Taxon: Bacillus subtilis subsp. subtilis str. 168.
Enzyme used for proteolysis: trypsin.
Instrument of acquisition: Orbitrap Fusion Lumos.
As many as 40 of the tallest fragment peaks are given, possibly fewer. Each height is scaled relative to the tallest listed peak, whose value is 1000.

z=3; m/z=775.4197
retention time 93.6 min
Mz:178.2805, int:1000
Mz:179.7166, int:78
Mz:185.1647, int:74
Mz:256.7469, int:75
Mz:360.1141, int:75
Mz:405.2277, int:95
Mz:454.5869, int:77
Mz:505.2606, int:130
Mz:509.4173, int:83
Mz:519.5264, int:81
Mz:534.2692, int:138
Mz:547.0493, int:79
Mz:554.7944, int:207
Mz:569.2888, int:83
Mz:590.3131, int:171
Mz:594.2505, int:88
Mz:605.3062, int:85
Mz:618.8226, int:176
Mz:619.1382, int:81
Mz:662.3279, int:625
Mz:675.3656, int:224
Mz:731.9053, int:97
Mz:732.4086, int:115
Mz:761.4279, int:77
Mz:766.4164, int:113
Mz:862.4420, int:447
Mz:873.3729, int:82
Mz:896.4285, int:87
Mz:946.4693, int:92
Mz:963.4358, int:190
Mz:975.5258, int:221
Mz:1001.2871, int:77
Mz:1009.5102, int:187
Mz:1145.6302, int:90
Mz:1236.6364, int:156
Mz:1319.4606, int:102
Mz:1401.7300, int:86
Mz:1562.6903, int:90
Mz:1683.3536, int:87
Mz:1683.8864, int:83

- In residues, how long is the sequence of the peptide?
  A total of 23 residues.

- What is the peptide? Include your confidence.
  ISGHMLEGALVAGLLSIGAEVMR (firm, 99%)

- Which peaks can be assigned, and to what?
  y6 662.3279, y8 862.4420, b14 2+ 675.3656, y9 975.5258, b11 2+ 554.7944, b10 1009.5102, b13 2+ 618.8226, b12 2+ 590.3131, b13 1236.6364, y4 534.2692, b10 2+ 505.2606, b15 2+ isotope 732.4086, b16-H2O 2+ 766.4164, b15 2+ 731.9053, y3 405.2277, y11 1145.6302, b9 896.4285, y5 605.3062

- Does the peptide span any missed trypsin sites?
  There are none.

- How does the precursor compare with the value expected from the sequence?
  Theoretical m/z 775.4203; mass error -0.8 ppm.

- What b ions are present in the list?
  b9, b10, b11, b12, b13, b14 and b15.

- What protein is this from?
  Phosphoglucosamine mutase (glmM, O34824), residues 51 to 73.